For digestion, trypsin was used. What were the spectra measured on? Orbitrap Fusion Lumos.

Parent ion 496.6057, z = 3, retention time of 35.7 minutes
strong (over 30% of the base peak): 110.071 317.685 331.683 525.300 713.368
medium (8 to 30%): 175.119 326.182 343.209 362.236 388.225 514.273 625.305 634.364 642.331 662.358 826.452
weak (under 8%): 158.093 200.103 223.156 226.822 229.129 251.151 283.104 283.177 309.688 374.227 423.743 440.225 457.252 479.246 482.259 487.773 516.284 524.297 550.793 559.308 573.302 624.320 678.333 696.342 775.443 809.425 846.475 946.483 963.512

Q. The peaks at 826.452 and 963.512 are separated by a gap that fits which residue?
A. Measured gap 137.060 versus residue mass 137.059: a match to histidine (H).

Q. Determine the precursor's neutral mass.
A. 1486.795 Da, where the mass equals 3 times (m/z − 1.00728).

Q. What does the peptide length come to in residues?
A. Its length is 11 residues.

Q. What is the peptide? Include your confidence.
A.
  [TMTpro]-GYHLAQGNPAR 0.95

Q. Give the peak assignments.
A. Imm-H 110.071, y1-NH3 158.093, y1 175.119, internal AQ 200.103, internal HL-CO 223.156, y4++ 229.129, internal HL 251.151, y3-NH3 326.182, b3++ 331.683, y3 343.209, b1 362.236, b4++ 388.225, b5++ 423.743, y4-NH3 440.225, y4 457.252, y9++ 482.259, b6++ 487.773, y5 514.273, b7++ 516.284, b2 525.300, b8++ 573.302, y6-NH3 625.305, a3 634.364, y6 642.331, b3 662.358, y7-NH3 696.342, y7 713.368, b4 775.443, y8-NH3 809.425, y8 826.452, b5 846.475, y9-NH3 946.483, y9 963.512

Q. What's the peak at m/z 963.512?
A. The ion observed at m/z 963.512 is y9. It represents the last 9 residues (HLAQGNPAR), charge 1+.

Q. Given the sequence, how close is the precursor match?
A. Calculation gives m/z 496.6061, hence an error of -0.9 ppm.

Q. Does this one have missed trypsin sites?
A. Missed sites: 0.

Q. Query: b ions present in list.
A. b1, b2, b3, b4, b5, b6, b7 and b8.